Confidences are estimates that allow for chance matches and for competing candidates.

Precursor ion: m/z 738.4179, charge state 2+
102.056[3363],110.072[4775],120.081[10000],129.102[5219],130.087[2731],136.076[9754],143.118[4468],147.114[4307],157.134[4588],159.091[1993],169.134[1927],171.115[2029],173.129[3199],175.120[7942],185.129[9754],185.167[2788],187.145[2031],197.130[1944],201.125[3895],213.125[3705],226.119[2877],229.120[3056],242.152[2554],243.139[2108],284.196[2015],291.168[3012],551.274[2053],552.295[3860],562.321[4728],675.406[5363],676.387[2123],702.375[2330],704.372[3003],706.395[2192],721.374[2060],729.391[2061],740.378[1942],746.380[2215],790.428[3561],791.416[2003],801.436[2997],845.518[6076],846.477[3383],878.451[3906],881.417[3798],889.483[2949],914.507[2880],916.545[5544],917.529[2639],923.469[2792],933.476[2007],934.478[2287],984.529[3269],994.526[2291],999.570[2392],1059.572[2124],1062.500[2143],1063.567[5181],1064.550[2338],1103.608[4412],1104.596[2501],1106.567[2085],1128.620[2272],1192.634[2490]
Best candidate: IAVEM[+15.9949]AGILSALGSK
Estimated probability: 99%
Molecular formula: C64H114N16O21S
Theoretical neutral mass: 1474.8065 Da
Explained intensity: 32%
Peak identities: 147.114 [y1], 291.168 [y3], 562.321 [y6], 675.406 [y7], 845.518 [y9], 916.545 [y10], 1063.567 [y11], 1192.634 [y12], 185.129 [b2], 284.196 [b3], 914.507 [b9], 129.102 [y1-H2O], 130.087 [y1-NH3], 157.134 [a2], 242.152 [AGI internal], 102.056 [imm E]

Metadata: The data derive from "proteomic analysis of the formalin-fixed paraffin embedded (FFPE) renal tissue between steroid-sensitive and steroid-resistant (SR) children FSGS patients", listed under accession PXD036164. Biological source: Homo sapiens. Sample details: material: kidney biopsy, formalin-fixed paraffin-embedded; clinical group: focal segmental glomerulosclerosis (children). Proteins were cut into peptides with trypsin. Instrument: Q Exactive HF, HCD.